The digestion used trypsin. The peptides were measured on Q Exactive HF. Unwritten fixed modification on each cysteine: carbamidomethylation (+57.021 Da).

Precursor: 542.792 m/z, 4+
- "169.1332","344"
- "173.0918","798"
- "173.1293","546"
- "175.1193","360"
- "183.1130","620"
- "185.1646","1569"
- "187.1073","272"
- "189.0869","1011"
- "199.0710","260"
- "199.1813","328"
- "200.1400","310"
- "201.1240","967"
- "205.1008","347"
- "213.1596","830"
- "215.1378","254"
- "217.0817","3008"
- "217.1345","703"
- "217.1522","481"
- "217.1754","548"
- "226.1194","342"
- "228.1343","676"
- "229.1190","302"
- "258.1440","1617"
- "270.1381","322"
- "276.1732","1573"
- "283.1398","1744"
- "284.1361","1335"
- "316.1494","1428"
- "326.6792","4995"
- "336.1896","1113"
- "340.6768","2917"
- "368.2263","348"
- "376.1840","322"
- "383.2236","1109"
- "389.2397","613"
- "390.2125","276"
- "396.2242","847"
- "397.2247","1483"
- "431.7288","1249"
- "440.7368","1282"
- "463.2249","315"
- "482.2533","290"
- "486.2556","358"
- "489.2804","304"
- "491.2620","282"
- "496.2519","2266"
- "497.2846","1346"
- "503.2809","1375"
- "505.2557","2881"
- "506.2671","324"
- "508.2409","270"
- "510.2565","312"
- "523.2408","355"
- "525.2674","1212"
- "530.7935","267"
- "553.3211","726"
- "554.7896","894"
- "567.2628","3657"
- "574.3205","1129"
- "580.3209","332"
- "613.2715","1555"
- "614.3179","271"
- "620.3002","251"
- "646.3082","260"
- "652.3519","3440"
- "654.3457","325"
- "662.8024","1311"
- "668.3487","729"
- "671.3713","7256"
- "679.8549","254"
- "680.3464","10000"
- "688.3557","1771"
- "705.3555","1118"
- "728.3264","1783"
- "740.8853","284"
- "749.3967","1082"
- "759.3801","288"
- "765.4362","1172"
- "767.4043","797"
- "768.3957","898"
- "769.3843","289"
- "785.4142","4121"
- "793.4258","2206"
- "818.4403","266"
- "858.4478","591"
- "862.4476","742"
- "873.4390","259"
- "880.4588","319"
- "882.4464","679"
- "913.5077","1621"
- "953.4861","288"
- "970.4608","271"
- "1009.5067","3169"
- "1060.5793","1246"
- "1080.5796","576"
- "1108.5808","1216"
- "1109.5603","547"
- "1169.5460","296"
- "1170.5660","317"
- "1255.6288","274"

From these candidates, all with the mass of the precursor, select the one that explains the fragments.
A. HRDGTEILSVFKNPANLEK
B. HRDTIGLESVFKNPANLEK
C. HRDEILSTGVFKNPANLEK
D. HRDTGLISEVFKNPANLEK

Answer: D
For the b and y ions, the match counts are 19 for A, 22 for B, 17 for C and 26 for D.

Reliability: high
Fragment assignments:
y3 389.2397
y4 503.2809
y5 574.3205
y6 671.3713
y6++ 336.1896
y7 785.4142
y8 913.5077
y9 1060.5793
y9++ 530.7935
y10++ 580.3209
y12++ 688.3557
b3++ 205.1008
b5 567.2628
b5++ 284.1361
b6 680.3464
b6++ 340.6768
b7 793.4258
b7++ 397.2247
b8 880.4588
b8++ 440.7368
b9 1009.5067
b9++ 505.2557
b10 1108.5808
b10++ 554.7896
b11 1255.6288
b13++ 749.3967
y2-H2O 258.1440
y4-NH3 486.2556
y6-NH3 654.3457
y7-H2O 767.4043
y7-NH3 768.3957
y12-NH3++ 679.8549
b8-H2O 862.4476
b8-H2O++ 431.7288
b9-H2O++ 496.2519
b13-NH3++ 740.8853
a6 652.3519
a7 765.4362
a10 1080.5796
int(IS-CO) 173.1293
int(IS-H2O) 183.1130
int(DT-CO) 189.0869
int(DT-H2O) 199.0710
int(NL-CO) 200.1400
int(IS) 201.1240
int(DT) 217.0817
int(NL) 228.1343
int(EV) 229.1190
int(NPA) 283.1398
int(SEV) 316.1494
int(EVF) 376.1840
int(FKN) 390.2125
int(PANL) 396.2242
int(VFKN) 489.2804
int(PANLE) 525.2674